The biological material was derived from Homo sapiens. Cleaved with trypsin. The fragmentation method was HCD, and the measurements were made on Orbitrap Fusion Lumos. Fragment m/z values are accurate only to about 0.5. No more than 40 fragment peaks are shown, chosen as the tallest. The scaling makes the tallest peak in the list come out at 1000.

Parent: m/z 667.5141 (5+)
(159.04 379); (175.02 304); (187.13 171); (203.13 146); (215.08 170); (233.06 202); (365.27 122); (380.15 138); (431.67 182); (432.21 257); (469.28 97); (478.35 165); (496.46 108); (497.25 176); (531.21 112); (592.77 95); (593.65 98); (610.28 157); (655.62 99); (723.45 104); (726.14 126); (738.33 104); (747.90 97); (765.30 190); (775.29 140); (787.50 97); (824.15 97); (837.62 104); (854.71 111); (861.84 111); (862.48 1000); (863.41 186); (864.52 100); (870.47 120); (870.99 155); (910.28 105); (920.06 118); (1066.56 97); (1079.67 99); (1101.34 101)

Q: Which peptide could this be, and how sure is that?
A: MVEHILNTEENWNSWKNEGC[+57.0215]PSFVKER
Est. probability: 99%
Alternatives: n/a

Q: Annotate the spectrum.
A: 159.04 Imm-W | 175.02 y1 | 203.13 a2 | 431.67 y7++ | 432.21 y3 | 497.25 b4 | 531.21 y4 | 610.28 b5 | 723.45 b6 | 765.30 y6 | 862.48 y7 | 863.41 y7 isotope | 1079.67 y9